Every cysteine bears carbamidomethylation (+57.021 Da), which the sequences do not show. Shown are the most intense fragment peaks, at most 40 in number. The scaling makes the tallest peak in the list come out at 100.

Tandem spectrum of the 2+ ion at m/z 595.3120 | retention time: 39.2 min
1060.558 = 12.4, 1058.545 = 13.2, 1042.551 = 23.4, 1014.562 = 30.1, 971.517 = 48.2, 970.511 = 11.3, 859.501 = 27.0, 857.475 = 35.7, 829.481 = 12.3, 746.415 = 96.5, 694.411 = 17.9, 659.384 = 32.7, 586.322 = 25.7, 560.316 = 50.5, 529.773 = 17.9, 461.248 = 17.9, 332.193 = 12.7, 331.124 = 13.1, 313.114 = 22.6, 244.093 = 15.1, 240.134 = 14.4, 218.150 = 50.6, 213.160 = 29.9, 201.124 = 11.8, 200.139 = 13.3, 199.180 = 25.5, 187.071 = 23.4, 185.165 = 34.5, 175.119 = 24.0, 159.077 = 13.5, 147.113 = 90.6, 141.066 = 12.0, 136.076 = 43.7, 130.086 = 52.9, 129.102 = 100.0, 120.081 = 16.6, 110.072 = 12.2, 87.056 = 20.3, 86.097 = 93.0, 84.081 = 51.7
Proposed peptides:
* ADGSLSVVNTAR | 99%
Modified residues: none
Calculated monoisotopic mass: 1188.6099 Da
Matched intensity: 35%
Backbone bonds with an ion: 8 of 11
Source protein: Lipocalin/cytosolic fatty-acid binding domain-containing protein (Esi_0053_0039, D8LPQ3)
Organism: Ectocarpus siliculosus
Neutral mass: 1188.609 Da
Labelled peaks: 746.415 y7 | 86.097 immonium L/I | 560.316 y5 | 659.384 y6 | 859.501 y8 | 175.119 y1 | 187.071 b2 | 313.114 b4-H2O | 87.056 immonium N | 461.248 y4 | 244.093 b3 | 159.077 a2 | 331.124 b4

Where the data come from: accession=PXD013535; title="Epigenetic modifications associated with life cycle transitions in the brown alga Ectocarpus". Species of origin: Ectocarpus siliculosus. Conditions of this sample: strain: Ec32; material: histones from isolated nuclei; extract: acid-extracted histones, SDS-PAGE gel band, protease digest. Proteins were digested with trypsin. Spectra were acquired by HCD fragmentation; the instrument was Q Exactive HF-X.